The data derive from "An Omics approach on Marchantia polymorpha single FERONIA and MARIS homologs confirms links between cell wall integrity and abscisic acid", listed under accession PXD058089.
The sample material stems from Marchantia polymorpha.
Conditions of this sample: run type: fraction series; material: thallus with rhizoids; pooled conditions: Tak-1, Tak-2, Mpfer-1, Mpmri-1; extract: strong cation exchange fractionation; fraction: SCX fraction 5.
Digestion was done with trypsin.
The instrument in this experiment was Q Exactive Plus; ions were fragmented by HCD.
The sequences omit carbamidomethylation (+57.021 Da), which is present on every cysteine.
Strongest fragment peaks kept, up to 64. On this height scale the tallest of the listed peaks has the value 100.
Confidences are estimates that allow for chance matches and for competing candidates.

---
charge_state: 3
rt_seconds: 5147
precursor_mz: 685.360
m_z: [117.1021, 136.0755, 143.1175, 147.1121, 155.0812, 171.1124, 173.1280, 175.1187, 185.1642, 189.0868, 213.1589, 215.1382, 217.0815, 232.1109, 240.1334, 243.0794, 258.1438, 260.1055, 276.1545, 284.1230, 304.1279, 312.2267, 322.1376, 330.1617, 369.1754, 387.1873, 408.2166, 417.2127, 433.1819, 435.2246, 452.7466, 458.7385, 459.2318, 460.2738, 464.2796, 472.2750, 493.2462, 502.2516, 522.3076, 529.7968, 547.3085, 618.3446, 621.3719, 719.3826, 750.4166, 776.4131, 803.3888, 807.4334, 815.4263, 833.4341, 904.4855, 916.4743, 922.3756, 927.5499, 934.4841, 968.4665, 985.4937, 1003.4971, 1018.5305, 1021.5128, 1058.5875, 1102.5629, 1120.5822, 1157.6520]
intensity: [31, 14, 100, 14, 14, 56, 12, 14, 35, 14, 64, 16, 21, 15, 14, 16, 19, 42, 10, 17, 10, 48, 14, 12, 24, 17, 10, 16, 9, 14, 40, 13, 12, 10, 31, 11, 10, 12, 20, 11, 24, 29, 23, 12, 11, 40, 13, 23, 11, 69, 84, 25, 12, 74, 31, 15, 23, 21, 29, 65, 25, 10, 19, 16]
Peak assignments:
136.0755,Imm-Y
143.1175,a2
147.1121,y1
171.1124,b2
185.1642,internal LV-CO
189.0868,internal ST
213.1589,internal LV
215.1382,internal TL
217.0815,internal SE
240.1334,b3-H2O
258.1438,b3
276.1545,y2
304.1279,internal GYT-H2O
322.1376,internal GYT
369.1754,b4-H2O
387.1873,b4
408.2166,y9-H2O(2+)
435.2246,internal LGYT
458.7385,y10-H2O(2+)
459.2318,y10-NH3(2+)
460.2738,y4
502.2516,y11-H2O(2+)
547.3085,y5
618.3446,y6
776.4131,y8
803.3888,b8-H2O
815.4263,y9-H2O
833.4341,y9
916.4743,b9-H2O
934.4841,b9
1003.4971,y11-H2O
1021.5128,y11
1120.5822,b11
Possible identities:
1. GLSELGYTLVSTGGTASALEK | near certain, 99%
PTMs: none
Bonds covered: 13 of 20
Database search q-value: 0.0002
Measured neutral mass: 2053.058 Da